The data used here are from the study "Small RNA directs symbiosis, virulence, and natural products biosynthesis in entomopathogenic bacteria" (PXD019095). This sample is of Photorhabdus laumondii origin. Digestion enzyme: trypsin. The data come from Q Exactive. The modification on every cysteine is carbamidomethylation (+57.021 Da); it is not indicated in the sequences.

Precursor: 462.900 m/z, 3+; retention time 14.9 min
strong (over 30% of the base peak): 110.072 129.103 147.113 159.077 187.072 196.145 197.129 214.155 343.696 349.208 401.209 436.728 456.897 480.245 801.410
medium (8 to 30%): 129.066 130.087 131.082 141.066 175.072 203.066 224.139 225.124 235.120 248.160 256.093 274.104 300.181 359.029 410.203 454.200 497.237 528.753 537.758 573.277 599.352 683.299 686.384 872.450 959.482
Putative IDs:
1. QLADSAN[Deamidated]SHITTK (firm, 99%)
Modified residues: deamidation on N7
Molecular formula: C57H95N17O23
Theoretical neutral mass: 1385.6787 Da
Matched intensity: 86%
Protein: Probable cytosol aminopeptidase (pepA, Q7MZ27)
Location: 209-221
Taxon: Photorhabdus laumondii
Measured neutral mass: 1385.678 Da
Residues whose order the peaks leave open: Q1-L2, H9-I10
Fragment matches: 110.072 = immonium H; 129.103 = y(1)-18; 130.087 = y(1)-17; 131.082 = internal SA-28; 141.066 = internal SA-18; 147.113 = y(1); 159.077 = internal SA; 175.072 = internal DS-28; 187.072 = internal AD; 203.066 = internal DS; 214.155 = a(2); 224.139 = b(2)-18; 225.124 = b(2)-17; 248.160 = y(2); 256.093 = internal ADS-18; 274.104 = internal ADS; 300.181 = y(5)^2; 343.696 = y(6)^2; 349.208 = y(3); 401.209 = y(7)^2; 410.203 = b(4)-18; 436.728 = y(8)^2; 454.200 = b(9)-18^2; 456.897 = prec-18^3; 480.245 = y(9)^2; 497.237 = b(5)-18; 528.753 = y(10)-18^2; 537.758 = y(10)^2; 573.277 = y(11)^2; 599.352 = y(5); 683.299 = b(7)-18; 686.384 = y(6); 801.410 = y(7); 872.450 = y(8); 959.482 = y(9)